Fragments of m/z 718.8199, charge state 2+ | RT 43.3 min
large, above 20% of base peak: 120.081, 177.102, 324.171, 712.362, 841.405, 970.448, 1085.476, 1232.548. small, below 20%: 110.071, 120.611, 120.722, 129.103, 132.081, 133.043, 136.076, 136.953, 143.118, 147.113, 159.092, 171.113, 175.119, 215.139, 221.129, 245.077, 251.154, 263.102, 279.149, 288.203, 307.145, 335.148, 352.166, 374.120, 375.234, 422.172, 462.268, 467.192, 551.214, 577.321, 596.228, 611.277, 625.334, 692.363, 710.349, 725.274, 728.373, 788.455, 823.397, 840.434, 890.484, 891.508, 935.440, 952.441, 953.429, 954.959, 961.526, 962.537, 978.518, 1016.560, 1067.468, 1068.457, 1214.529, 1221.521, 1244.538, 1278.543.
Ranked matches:
1) [+57.0215]-FFDEESYSSLR [more likely than not]
Peaks accounted for: F immonium = 120.081, Y immonium = 136.076, y1+ = 175.119, a1+ = 177.102, int. DE = 245.077, int. FD = 263.102, y2+ = 288.203, a2+ = 324.171, b2+ = 352.166, int. DEE = 374.120, y3+ = 375.234, y4+ = 462.268, b3+ = 467.192, y5+ = 625.334, y6+ = 712.362, b5+ = 725.274, y7-H2O+ = 823.397, y7+ = 841.405, y8-H2O+ = 952.441, y8-NH3+ = 953.429, y8+ = 970.448, y9-H2O+ = 1067.468, y9-NH3+ = 1068.457, y9+ = 1085.476, y10-H2O+ = 1214.529, y10+ = 1232.548

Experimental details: Organism of origin: Scophthalmus maximus. Digestion: trypsin. These are HCD spectra acquired on Q Exactive HF.